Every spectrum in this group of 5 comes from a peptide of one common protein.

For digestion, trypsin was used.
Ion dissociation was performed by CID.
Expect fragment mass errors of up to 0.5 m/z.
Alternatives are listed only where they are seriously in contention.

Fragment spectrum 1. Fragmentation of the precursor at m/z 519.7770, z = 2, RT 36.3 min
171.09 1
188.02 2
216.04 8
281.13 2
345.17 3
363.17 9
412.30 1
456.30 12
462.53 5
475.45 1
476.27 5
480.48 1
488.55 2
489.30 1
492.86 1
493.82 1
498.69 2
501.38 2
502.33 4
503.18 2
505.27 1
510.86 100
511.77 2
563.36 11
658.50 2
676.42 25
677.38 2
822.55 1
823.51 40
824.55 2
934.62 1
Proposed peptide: NTFITVSEK
Confidence in the match: firm
Peak assignments:
171.09 1 ?
188.02 2 a2+
216.04 8 b2+
281.13 2 ?
345.17 3 ?
363.17 9 y3+ or b3+
412.30 1 ?
456.30 12 ?
462.53 5 ?
475.45 1 ?
476.27 5 b4+
480.48 1 ?
488.55 2 ?
489.30 1 ?
492.86 1 ?
493.82 1 ?
498.69 2 ?
501.38 2 ?
502.33 4 ?
503.18 2 ?
505.27 1 ?
510.86 100 p-H2O++
511.77 2 ?
563.36 11 y5+
658.50 2 ?
676.42 25 y6+ or b6+
677.38 2 ?
822.55 1 ?
823.51 40 y7+
824.55 2 y7+ 13C
934.62 1 ?

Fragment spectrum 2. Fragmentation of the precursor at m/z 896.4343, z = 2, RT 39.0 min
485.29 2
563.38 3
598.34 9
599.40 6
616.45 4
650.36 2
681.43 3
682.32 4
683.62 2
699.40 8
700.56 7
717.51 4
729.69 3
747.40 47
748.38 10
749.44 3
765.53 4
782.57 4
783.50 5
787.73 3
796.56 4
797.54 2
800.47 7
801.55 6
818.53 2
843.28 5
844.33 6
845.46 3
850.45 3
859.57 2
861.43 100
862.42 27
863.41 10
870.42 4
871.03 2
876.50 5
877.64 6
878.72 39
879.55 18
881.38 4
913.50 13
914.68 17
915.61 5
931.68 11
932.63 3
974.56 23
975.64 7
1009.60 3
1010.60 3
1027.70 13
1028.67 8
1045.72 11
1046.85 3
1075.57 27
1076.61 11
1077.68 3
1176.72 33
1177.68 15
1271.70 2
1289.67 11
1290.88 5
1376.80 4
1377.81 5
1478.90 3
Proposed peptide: VTNTSLTTINPSDDDAK
Confidence in the match: firm
Peak assignments:
485.29 2 b5-H2O+
563.38 3 y5+
598.34 9 b6-H2O+
599.40 6 ?
616.45 4 b6+
650.36 2 y6+
681.43 3 ?
682.32 4 ?
683.62 2 ?
699.40 8 b7-H2O+
700.56 7 ?
717.51 4 b7+
729.69 3 ?
747.40 47 y7+
748.38 10 y7+ 13C
749.44 3 ?
765.53 4 ?
782.57 4 ?
783.50 5 ?
787.73 3 ?
796.56 4 y15++
797.54 2 ?
800.47 7 b8-H2O+
801.55 6 ?
818.53 2 b8+
843.28 5 ?
844.33 6 y8-NH3+
845.46 3 y8-NH3+ 13C
850.45 3 ?
859.57 2 ?
861.43 100 y8+
862.42 27 y8+ 13C
863.41 10 ?
870.42 4 ?
871.03 2 ?
876.50 5 ?
877.64 6 ?
878.72 39 ?
879.55 18 ?
881.38 4 ?
913.50 13 b9-H2O+
914.68 17 b9-NH3+
915.61 5 b9-NH3+ 13C
931.68 11 b9+
932.63 3 b9+ 13C
974.56 23 y9+
975.64 7 y9+ 13C
1009.60 3 ?
1010.60 3 ?
1027.70 13 b10-H2O+
1028.67 8 b10-H2O+ 13C
1045.72 11 b10+
1046.85 3 b10+ 13C
1075.57 27 y10+
1076.61 11 y10+ 13C
1077.68 3 ?
1176.72 33 y11+
1177.68 15 y11+ 13C
1271.70 2 y12-H2O+
1289.67 11 y12+
1290.88 5 ?
1376.80 4 y13+
1377.81 5 ?
1478.90 3 ?

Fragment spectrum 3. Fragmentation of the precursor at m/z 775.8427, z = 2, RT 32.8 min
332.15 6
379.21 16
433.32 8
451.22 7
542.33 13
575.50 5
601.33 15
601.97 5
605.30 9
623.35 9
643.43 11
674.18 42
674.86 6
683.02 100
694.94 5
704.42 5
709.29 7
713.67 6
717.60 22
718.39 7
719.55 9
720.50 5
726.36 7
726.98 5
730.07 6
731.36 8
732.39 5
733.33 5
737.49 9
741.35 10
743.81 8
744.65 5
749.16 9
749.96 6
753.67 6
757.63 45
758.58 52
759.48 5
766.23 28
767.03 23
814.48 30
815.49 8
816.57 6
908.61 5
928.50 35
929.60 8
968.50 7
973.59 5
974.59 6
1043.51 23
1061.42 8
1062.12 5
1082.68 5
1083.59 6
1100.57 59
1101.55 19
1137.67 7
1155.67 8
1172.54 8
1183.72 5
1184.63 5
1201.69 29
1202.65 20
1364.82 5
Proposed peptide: VSYTGDNGNTYTMK
Confidence in the match: firm
Peak assignments:
332.15 6 ?
379.21 16 y3+
433.32 8 b4-H2O+
451.22 7 b4+
542.33 13 y4+
575.50 5 ?
601.33 15 y11++
601.97 5 ?
605.30 9 b6-H2O+
623.35 9 b6+
643.43 11 y5+
674.18 42 ?
674.86 6 ?
683.02 100 y12++
694.94 5 ?
704.42 5 ?
709.29 7 ?
713.67 6 ?
717.60 22 y13-H2O++
718.39 7 ?
719.55 9 ?
720.50 5 ?
726.36 7 y13++
726.98 5 ?
730.07 6 ?
731.36 8 ?
732.39 5 ?
733.33 5 ?
737.49 9 b7+
741.35 10 ?
743.81 8 ?
744.65 5 ?
749.16 9 ?
749.96 6 ?
753.67 6 ?
757.63 45 y6+
758.58 52 ?
759.48 5 ?
766.23 28 ?
767.03 23 ?
814.48 30 y7+
815.49 8 y7+ 13C
816.57 6 ?
908.61 5 b9+
928.50 35 y8+
929.60 8 y8+ 13C
968.50 7 ?
973.59 5 ?
974.59 6 ?
1043.51 23 y9+
1061.42 8 ?
1062.12 5 ?
1082.68 5 y10-H2O+
1083.59 6 y10-NH3+
1100.57 59 y10+
1101.55 19 y10+ 13C
1137.67 7 ?
1155.67 8 b11-NH3+
1172.54 8 b11+
1183.72 5 y11-H2O+
1184.63 5 y11-NH3+
1201.69 29 y11+
1202.65 20 y11+ 13C
1364.82 5 y12+

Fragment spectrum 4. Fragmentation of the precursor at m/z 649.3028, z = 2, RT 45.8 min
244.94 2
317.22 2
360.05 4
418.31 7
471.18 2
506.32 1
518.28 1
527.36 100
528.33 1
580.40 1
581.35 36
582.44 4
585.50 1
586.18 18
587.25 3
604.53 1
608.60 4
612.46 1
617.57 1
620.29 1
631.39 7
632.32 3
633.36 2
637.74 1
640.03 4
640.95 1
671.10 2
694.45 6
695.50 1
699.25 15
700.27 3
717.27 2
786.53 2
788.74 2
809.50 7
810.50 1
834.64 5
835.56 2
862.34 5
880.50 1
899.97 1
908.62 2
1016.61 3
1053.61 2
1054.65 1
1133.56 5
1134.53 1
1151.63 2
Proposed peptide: EDPM[+15.9949]DIYTAVK
Confidence in the match: firm
Peak assignments:
244.94 2 ?
317.22 2 y3+
360.05 4 ?
418.31 7 y4+
471.18 2 b4-H2O+
506.32 1 ?
518.28 1 ?
527.36 100 y9++
528.33 1 ?
580.40 1 ?
581.35 36 y5+
582.44 4 y5+ 13C
585.50 1 ?
586.18 18 b5-H2O+
587.25 3 b5-H2O+ 13C
604.53 1 ?
608.60 4 ?
612.46 1 ?
617.57 1 ?
620.29 1 ?
631.39 7 ?
632.32 3 ?
633.36 2 ?
637.74 1 ?
640.03 4 ?
640.95 1 ?
671.10 2 ?
694.45 6 y6+
695.50 1 y6+ 13C
699.25 15 b6-H2O+
700.27 3 b6-H2O+ 13C
717.27 2 b6+
786.53 2 ?
788.74 2 ?
809.50 7 y7+
810.50 1 y7+ 13C
834.64 5 ?
835.56 2 ?
862.34 5 b7-H2O+
880.50 1 ?
899.97 1 ?
908.62 2 ?
1016.61 3 ?
1053.61 2 y9+
1054.65 1 y9+ 13C
1133.56 5 b10-H2O+
1134.53 1 b10-H2O+ 13C
1151.63 2 ?

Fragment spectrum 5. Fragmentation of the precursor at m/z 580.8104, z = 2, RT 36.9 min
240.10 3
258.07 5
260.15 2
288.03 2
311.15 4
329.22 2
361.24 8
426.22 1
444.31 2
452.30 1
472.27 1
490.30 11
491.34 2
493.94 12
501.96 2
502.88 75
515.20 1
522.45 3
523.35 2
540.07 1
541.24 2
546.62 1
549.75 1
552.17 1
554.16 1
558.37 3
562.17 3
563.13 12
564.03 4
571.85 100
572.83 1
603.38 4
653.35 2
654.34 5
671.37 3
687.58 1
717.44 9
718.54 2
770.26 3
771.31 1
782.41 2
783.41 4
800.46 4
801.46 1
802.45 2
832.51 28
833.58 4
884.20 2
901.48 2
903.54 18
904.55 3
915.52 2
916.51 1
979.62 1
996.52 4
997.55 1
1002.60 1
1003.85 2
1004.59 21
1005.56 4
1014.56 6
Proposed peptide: GVTADNLETIK
Confidence in the match: firm
Peak assignments:
240.10 3 b3-H2O+
258.07 5 b3+
260.15 2 ?
288.03 2 ?
311.15 4 b4-H2O+
329.22 2 b4+
361.24 8 y3+
426.22 1 ?
444.31 2 b5+
452.30 1 ?
472.27 1 ?
490.30 11 y4+
491.34 2 y4+ 13C
493.94 12 y9-H2O++
501.96 2 ?
502.88 75 y9++
515.20 1 ?
522.45 3 ?
523.35 2 ?
540.07 1 ?
541.24 2 b6-NH3+
546.62 1 ?
549.75 1 ?
552.17 1 ?
554.16 1 ?
558.37 3 b6+
562.17 3 ?
563.13 12 ?
564.03 4 ?
571.85 100 p-H2O++
572.83 1 ?
603.38 4 y5+
653.35 2 ?
654.34 5 b7-NH3+
671.37 3 b7+
687.58 1 ?
717.44 9 y6+
718.54 2 y6+ 13C
770.26 3 ?
771.31 1 ?
782.41 2 b8-H2O+
783.41 4 b8-NH3+
800.46 4 b8+
801.46 1 b8+ 13C
802.45 2 ?
832.51 28 y7+
833.58 4 y7+ 13C
884.20 2 ?
901.48 2 b9+
903.54 18 y8+
904.55 3 y8+ 13C
915.52 2 ?
916.51 1 ?
979.62 1 ?
996.52 4 b10-H2O+
997.55 1 ?
1002.60 1 ?
1003.85 2 ?
1004.59 21 y9+
1005.56 4 y9+ 13C
1014.56 6 b10+

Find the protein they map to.
Putative cell wall binding repeat-containing protein (SAMN02745229_04032, A0A1M6G673, Butyrivibrio fibrisolvens).